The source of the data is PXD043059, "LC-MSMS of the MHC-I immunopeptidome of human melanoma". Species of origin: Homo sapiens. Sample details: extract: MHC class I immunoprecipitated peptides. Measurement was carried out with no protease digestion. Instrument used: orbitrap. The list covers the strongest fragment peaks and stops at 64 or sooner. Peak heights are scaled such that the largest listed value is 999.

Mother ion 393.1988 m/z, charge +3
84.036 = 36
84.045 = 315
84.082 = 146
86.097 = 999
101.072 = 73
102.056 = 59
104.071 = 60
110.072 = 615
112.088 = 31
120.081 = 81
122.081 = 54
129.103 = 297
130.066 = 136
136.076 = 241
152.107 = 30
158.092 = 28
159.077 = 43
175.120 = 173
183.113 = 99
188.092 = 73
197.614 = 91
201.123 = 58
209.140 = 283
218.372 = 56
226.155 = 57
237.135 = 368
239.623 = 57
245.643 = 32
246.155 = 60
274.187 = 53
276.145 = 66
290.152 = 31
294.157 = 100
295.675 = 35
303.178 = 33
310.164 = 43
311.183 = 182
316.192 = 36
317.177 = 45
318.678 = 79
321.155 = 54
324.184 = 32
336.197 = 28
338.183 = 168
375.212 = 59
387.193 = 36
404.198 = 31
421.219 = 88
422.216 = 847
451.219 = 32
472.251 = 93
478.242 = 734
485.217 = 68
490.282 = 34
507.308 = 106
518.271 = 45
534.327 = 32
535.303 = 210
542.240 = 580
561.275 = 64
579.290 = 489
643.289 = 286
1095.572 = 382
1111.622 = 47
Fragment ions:
y1	175.120
y2	338.183
y3	485.217
y4	542.240
y5	643.289
b2	237.135
b3	294.157
b4	422.216
b5	535.303
b6^2+	318.678
y1-17	158.092
y2-17	321.155
y3-64	421.219
y4-64	478.242
y5-64	579.290
b3-18	276.145
b5-17	518.271
b6-17^2+	310.164
a2	209.140
a5	507.308
precursor-18^3+	387.193
int TG	159.077
immonium Q-17	84.045
immonium L/I	86.097
immonium Q	101.072
immonium H	110.072
immonium R-17	112.088
immonium Y	136.076
Best candidate: HVGQLTGM(ox)YR
How sure: near certain, 99%
Chemical formula: C50H80N16O15S
Monoisotopic mass: 1176.5710 Da
Precursor mass error: +3.0 ppm
Explained intensity: 72%
Bond coverage: 8 of 9
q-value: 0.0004
Measured neutral mass: 1176.575 Da